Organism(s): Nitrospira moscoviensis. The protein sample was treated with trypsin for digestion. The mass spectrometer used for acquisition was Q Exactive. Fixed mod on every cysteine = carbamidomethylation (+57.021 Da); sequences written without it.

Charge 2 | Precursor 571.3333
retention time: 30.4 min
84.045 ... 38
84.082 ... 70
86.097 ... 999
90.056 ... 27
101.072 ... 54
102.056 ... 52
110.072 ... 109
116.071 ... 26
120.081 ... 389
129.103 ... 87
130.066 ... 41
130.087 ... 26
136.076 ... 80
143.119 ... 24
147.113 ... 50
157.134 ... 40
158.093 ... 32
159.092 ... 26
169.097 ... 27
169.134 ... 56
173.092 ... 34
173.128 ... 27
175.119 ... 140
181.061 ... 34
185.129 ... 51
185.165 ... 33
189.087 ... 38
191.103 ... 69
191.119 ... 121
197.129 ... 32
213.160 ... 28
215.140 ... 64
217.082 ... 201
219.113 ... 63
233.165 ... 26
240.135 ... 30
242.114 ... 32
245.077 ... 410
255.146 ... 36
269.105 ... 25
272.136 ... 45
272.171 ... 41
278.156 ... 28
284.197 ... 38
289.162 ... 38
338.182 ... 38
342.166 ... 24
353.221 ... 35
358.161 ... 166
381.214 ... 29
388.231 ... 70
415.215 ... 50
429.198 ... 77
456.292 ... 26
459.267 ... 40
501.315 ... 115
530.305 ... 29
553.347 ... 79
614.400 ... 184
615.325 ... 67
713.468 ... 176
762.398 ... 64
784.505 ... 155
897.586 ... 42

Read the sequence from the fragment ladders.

A neutral mass of 1140.652 Da follows from the precursor at m/z 571.3333 with charge 2+.

y ladder as read from the C-terminus, with water plus a proton (19.018) as the base:
y1 175.119: +156.101 = R
y2 289.162: +114.043 = N
y3 388.231: +99.069 = V
y4 501.315: +113.084 = L/I
y5 614.400: +113.085 = L/I
y6 713.468: +99.068 = V
y7 784.505: +71.037 = A
y8 897.586: +113.081 = L/I
Mass difference, last y ion to MH+: 244.07 = maybe D + E, or M(+15.99) + P; order not shown

b ladder (N-terminus first), start = proton (1.007):
b2 245.077: +244.070 = maybe D + E, or M(+15.99) + P; order not shown
b3 358.161: +113.084 = L/I
b4 429.198: +71.037 = A

Reading, N- to C-terminus: [gap 244.070]LAVLLVNR (unresolved stretches are given as masses). Leu and Ile weigh the same, so both are written L.

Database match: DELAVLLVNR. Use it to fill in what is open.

244.070 Da is DE, whose residues add up to 244.070.
Its calculated mass is 1140.650 Da, and the precursor gives 1140.652.

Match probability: 99%
Interpreted peaks:
175.119	y1 +R
289.162	y2 +N
388.231	y3 +V
501.315	y4 +L
614.400	y5 +L
713.468	y6 +V
784.505	y7 +A
897.586	y8 +L
245.077	b2 +DE
358.161	b3 +L
429.198	b4 +A
158.093	y1-17
272.136	y2-17
217.082	a2
157.134	int. LA-28
185.129	int. LA
185.165	int. VL-28
213.160	int. VL
284.197	int. LAV
84.045	immonium E-18
86.097	immonium L/I
102.056	immonium E